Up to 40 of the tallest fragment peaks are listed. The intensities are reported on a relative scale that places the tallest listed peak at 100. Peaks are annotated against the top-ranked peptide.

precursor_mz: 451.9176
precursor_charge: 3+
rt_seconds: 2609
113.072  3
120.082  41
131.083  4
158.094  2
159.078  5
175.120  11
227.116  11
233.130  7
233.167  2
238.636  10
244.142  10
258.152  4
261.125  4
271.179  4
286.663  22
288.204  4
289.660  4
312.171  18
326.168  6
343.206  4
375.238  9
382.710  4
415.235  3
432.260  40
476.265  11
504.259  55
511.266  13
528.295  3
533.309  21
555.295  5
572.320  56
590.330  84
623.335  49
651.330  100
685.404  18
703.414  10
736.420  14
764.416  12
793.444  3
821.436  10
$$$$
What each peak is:
175.120  y1 +R
288.204  y2 +I
375.238  y3 +S
432.260  y4 +G
533.309  y5 +T
590.330  y6 +G
703.414  y7 +L
244.142  b2 +SR
504.259  b4 +PY
651.330  b5 +F
326.168  b5++
764.416  b6 +L
382.710  b6++
821.436  b7 +G
158.094  y1-NH3
271.179  y2-NH3
415.235  y4-NH3
258.152  y5-H2O++
572.320  y6-H2O
286.663  y6-H2O++
685.404  y7-H2O
343.206  y7-H2O++
227.116  b2-NH3
476.265  a4
623.335  a5
736.420  a6
793.444  a7
131.083  int(GT-CO)
159.078  int(GT)
233.130  int(PY-CO)
261.125  int(PY)
120.082  immonium F
Best candidate: SRPYFLGTGSIR [confident]
Modifications: none; Elemental formula: C61H96N18O17; Precursor mass error: +8.0 ppm; Measured neutral mass: 1352.731 Da; Order not fixed by the main ion series: S1-R2, P3-Y4

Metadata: Sample: Homo sapiens. Note that fragmentation was by HCD.